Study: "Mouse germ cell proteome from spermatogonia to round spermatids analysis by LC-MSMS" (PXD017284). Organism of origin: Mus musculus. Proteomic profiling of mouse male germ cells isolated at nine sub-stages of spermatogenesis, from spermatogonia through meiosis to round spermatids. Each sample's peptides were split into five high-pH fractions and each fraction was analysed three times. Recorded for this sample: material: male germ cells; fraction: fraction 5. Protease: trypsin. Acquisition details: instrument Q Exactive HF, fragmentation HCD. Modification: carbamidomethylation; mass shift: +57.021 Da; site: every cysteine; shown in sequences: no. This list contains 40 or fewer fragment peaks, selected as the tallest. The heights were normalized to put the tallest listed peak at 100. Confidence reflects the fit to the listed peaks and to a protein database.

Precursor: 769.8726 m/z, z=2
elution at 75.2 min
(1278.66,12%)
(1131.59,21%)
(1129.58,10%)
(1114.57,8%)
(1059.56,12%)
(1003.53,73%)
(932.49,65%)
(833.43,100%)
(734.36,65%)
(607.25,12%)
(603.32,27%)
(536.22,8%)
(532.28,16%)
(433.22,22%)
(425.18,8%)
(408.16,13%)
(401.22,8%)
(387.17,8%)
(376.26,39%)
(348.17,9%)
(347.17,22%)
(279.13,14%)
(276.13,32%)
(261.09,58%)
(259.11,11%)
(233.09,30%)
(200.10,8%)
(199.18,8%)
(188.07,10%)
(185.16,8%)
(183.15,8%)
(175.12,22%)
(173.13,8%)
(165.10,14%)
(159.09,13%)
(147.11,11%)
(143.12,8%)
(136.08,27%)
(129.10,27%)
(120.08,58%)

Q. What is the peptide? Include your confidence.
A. MEFQAVVMAVGGGSR (confident)

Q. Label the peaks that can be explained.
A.
y1	175.12
y5	433.22
y6	532.28
y7	603.32
y8	734.36
y9	833.43
y10	932.49
y11	1003.53
y12	1131.59
y13	1278.66
b2	261.09
b3	408.16
b4	536.22
b5	607.25
y12-NH3	1114.57
a2	233.09
internal-QA	200.10
internal-FQ	276.13
internal-FQA	347.17
internal-AVVM	401.22
Imm-F	120.08

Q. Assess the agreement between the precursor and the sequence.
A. m/z (calc) = 769.8763; error = -4.9 ppm.

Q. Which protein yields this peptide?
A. Translation initiation factor eIF2B subunit gamma (Eif2b3, B1AUN2), residues 1 to 15.

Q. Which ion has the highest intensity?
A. That peak, m/z 833.43, is y9: the last 9 residues (VMAVGGGSR), charge 1+.

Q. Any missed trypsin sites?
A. The peptide contains none.